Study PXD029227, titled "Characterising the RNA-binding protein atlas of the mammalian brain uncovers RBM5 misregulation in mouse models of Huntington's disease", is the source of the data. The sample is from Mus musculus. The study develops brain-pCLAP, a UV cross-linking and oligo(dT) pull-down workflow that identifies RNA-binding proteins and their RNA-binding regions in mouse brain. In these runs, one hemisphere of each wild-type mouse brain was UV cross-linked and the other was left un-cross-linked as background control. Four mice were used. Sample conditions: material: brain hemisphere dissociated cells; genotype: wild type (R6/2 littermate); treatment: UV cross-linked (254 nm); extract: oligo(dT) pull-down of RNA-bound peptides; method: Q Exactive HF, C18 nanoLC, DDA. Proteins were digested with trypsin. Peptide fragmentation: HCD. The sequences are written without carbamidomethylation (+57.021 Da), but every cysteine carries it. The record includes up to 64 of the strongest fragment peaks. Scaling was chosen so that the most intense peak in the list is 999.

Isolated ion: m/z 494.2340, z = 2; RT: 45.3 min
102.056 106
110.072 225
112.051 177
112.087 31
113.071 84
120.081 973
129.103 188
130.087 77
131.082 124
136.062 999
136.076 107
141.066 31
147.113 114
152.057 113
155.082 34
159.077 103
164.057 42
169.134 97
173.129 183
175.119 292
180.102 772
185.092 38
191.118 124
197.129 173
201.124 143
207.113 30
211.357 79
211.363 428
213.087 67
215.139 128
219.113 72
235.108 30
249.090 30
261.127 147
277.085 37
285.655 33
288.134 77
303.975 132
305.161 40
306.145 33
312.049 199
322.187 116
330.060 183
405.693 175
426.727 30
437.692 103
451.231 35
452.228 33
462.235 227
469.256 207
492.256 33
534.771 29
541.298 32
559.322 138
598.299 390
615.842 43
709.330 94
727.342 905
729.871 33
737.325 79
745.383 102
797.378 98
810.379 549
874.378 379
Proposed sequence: LM[Oxidation]EEFFR
Est. probability: 70%
Next best: IM[Oxidation]EEFFR (30%)
Precursor neutral mass: 986.453 Da
Assigned peaks (top candidate): 102.056 immonium E, 112.087 immonium R-NH3, 120.081 immonium F, 175.119 y1, 197.129 b2-CH4SO, 261.127 b2, 305.161 y2-NH3, 322.187 y2, 405.693 y6-CH4SO++, 437.692 y6++, 452.228 y3-NH3, 462.235 parent-CH4SO++, 469.256 y3, 598.299 y4, 709.330 y5-H2O, 727.342 y5, 810.379 y6-CH4SO, 874.378 y6